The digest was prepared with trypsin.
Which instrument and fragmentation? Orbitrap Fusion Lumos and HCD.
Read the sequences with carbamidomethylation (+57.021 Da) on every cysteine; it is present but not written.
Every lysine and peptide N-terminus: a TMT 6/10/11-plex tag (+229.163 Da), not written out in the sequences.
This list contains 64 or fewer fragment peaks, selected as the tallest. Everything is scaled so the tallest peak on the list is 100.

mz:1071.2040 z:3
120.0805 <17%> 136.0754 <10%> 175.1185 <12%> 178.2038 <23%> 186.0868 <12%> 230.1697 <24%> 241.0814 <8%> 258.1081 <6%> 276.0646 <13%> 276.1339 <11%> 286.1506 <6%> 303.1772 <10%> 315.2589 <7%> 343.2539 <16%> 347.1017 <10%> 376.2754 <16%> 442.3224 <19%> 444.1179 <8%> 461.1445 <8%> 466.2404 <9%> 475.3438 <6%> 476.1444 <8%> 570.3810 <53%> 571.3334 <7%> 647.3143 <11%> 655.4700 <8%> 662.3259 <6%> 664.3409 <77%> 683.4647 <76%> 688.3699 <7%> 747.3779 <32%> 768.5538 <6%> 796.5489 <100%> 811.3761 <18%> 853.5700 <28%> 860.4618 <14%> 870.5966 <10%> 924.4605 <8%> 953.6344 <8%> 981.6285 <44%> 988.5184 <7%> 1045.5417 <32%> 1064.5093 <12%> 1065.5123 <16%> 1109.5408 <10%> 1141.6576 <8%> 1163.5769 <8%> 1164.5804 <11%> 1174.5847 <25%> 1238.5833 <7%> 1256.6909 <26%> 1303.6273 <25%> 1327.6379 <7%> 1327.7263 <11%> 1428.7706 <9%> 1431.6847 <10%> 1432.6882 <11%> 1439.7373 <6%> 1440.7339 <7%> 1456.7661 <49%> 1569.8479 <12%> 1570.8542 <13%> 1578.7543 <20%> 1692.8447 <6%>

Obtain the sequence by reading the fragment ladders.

The 3+ precursor ion, m/z 1071.2040, has neutral mass 3210.590 Da.

For the y series, read from the C-terminus and start from water plus a proton (19.018):
y1 175.1185: +156.1007 = R
y2 303.1772: +128.0587 = Q
y3 466.2404: +163.0632 = Y
y5 664.3409: +198.1005 = possibly P + T
y6 811.3761: +147.0352 = M(+15.99)
y7 924.4605: +113.0844 = L/I
y9 1109.5408: +185.0803 = possibly A + N, or G + Q
y10 1238.5833: +129.0425 = E
Gap from the last y ion to MH+: 1973.01 = a stretch that the mass alone does not identify

b ladder, read from the N-terminal end, beginning with a proton (1.007):
b1 343.2539: +342.2466 = L/I with the terminal +229.16
b2 442.3224: +99.0685 = V
b3 570.3810: +128.0586 = Q
b4 683.4647: +113.0837 = L/I
b5 796.5489: +113.0842 = L/I
b6 853.5700: +57.0211 = G
b7 981.6285: +128.0585 = Q
b8 1141.6576: +160.0291 = C(+57.02)
b9 1256.6909: +115.0333 = D
b10 1327.7263: +71.0354 = A
b11 1456.7661: +129.0398 = E
b12 1569.8479: +113.0818 = L/I

The complement of y 1238.5833 lies 404.17 from b 1569.8479: a stretch that the mass alone does not identify

Combined: LVQLLGQCDAEL<404.17>E<185.0803>LM(ox)<198.1005>YQR. These steps give only the mass of each gap. Each L may be isoleucine.

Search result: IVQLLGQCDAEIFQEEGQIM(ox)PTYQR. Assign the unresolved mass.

Gap 404.17 -> FQE (404.170)
Gap 185.0803 -> GQ (185.080)
Gap 198.1005 -> PT (198.100)
Its calculated mass is 3210.589 Da, and the precursor gives 3210.590.

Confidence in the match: very strong
Peak identities: imm(F) 120.0805, imm(Y) 136.0754, y1 175.1185, int(GQ) 186.0868, whole tag 230.1697, int(QE) 258.1081, int(CD) 276.0646, int(FQ) 276.1339, y2-NH3 286.1506, y2 303.1772, a1 315.2589, b1 343.2539, int(CDA) 347.1017, b2 442.3224, int(GQCD) 461.1445, y3 466.2404, int(CDAE) 476.1444, b3 570.3810, y5-NH3 647.3143, a4 655.4700, y5 664.3409, b4 683.4647, y6-CH4SO 747.3779, a5 768.5538, b5 796.5489, y6 811.3761, b6 853.5700, y7-CH4SO 860.4618, y7 924.4605, a7 953.6344, b7 981.6285, y8-CH4SO 988.5184, y9-CH4SO 1045.5417, y9 1109.5408, b8 1141.6576, y10-CH4SO 1174.5847, y10 1238.5833, b9 1256.6909, y11-CH4SO 1303.6273, b10 1327.7263, a11 1428.7706, y12-CH4SO 1431.6847, y12-CH4SO iso1 1432.6882, b11-NH3 1439.7373, b11-NH3 iso1 1440.7339, b11 1456.7661, b12 1569.8479, b12 iso1 1570.8542, y13-CH4SO 1578.7543